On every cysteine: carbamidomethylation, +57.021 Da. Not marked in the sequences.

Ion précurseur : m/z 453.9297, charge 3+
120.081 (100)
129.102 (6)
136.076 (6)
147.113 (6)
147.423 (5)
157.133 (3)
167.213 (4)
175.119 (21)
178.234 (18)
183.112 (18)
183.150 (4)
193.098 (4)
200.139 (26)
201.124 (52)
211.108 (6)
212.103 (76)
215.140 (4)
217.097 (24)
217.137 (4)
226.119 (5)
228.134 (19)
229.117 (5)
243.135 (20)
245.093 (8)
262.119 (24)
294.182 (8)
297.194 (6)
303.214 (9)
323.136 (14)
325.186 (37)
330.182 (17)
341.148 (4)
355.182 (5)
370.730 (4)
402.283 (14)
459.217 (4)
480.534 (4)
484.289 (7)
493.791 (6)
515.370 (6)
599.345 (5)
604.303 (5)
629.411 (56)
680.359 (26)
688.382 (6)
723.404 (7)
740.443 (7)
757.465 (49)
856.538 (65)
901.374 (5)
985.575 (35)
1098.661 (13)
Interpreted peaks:
mz,ion
175.119,y1 +R
303.214,y2 +K
402.283,y3 +V
515.370,y4 +L
629.411,y5 +N
757.465,y6 +Q
856.538,y7 +V
985.575,y8 +E
1098.661,y9 +L
262.119,b2 +FN
740.443,y6-NH3
484.289,y8-H2O^2+
245.093,b2-NH3
200.139,int(NL-CO)
201.124,int(EV-CO)
211.108,int(EV-H2O)
215.140,int(LE-CO)
228.134,int(NL)
229.117,int(EV)
243.135,int(LE)
120.081,F immonium
Best candidate: FNLEVQNLVKR [0.99]
PTMs: none
Calculated monoisotopic mass: 1358.7670 Da
Mass error: +0.2 ppm
Bond coverage: 9 of 10
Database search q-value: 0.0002
Order not fixed by the main ion series: F1-N2

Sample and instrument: Species in the dataset: Spodoptera frugiperda and Trichoplusia ni. The sample: strain: High Five; material: cells; extract: tryptic peptides, high pH reversed-phase prefractionated; method: MaxQuant Andromeda peak list, HCD FTMS. Protease: trypsin. Fragment m/z values are singly charged equivalents where a charge could be assigned, and as recorded otherwise.